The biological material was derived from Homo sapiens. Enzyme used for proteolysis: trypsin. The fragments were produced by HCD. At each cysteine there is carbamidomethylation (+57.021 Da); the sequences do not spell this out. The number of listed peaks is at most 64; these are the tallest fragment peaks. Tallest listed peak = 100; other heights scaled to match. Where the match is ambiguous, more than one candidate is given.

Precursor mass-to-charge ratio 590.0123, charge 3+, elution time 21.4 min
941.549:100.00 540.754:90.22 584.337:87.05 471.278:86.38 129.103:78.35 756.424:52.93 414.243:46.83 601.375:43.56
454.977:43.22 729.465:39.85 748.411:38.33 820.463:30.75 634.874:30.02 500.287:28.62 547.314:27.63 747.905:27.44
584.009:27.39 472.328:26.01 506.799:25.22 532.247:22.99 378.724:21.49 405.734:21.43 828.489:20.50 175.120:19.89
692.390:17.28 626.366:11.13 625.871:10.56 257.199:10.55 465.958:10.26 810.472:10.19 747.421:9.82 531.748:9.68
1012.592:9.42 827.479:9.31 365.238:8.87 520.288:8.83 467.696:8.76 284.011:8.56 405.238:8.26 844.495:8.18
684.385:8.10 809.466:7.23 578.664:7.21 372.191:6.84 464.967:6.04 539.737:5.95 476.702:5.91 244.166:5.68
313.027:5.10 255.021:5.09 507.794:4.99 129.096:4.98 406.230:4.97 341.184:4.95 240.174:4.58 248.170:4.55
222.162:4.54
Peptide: KKQDQKAPDKEAILR [secure]
Calculated monoisotopic mass: 1767.0003 Da
Intensity explained: 76%
Cleavages seen: 11 of 14
Organism: Homo sapiens
Precursor neutral mass: 1767.015 Da
Order taken from the database: Q5-K6, A12-L14
Labelled peaks:
175.120: y1
472.328: y4
601.375: y5
729.465: y6
365.238: y6++
844.495: y7
941.549: y8
471.278: y8++
1012.592: y9
506.799: y9++
634.874: y11++
692.390: y12++
756.424: y13++
820.463: y14++
547.314: y14+++
257.199: b2
129.103: b2++
500.287: b4
378.724: b6++
827.479: b7
414.243: b7++
520.288: b9++
584.337: b10++
625.871: y11-H2O++
626.366: y11-NH3++
747.905: y13-NH3++
240.174: b2-NH3
809.466: b7-H2O
405.238: b7-H2O++
405.734: b7-NH3++
584.009: precursor-H2O+++
341.184: int PDK
372.191: int KQD
748.411: y13-NH3++ M+1